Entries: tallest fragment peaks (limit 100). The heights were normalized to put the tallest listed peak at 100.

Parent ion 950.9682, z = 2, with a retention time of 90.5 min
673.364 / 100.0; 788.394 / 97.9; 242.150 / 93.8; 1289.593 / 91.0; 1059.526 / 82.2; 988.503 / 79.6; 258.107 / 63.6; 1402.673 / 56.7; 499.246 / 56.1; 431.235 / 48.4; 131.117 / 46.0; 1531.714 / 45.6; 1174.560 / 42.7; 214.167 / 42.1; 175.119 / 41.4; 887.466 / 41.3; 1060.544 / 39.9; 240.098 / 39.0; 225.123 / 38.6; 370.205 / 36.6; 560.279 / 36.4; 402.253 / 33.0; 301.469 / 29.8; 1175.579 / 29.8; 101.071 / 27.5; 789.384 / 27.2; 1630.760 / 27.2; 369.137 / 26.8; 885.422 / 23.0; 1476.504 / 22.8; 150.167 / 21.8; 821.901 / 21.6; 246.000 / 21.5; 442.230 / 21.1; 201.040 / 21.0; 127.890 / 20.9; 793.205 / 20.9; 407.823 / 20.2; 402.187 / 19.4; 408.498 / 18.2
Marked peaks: 673.36 [y5]; 788.39 [y6]; 242.15 [b2]; 1289.59 [y11]; 1059.53 [y9]; 988.50 [y8]; 258.11 [internal QE]; 1402.67 [y12]; 499.25 [b4]; 431.24 [y3]; 1531.71 [y13]; 1174.56 [y10]; 175.12 [y1]; 887.47 [y7]; 240.10 [internal QE-H2O]; 225.12 [b2-NH3]; 370.21 [b3]; 560.28 [y4]; 101.07 [imm Q]; 885.42 [y15-H2O++]
Interpretation: LQQELDDATVDLEQQR
Assignment confidence: 0.99
Modifications: none
Formula: C78H129N23O32
Mass error: +2.3 ppm
Intensity explained: 68%
Cleavages seen: 13 of 15
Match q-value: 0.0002
Precursor neutral mass: 1899.922 Da
Order taken from the database: L1-Q2

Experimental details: Species sampled: Sus scrofa domesticus. Digestion of the proteins employed trypsin. Data were collected with HCD fragmentation on Q Exactive HF.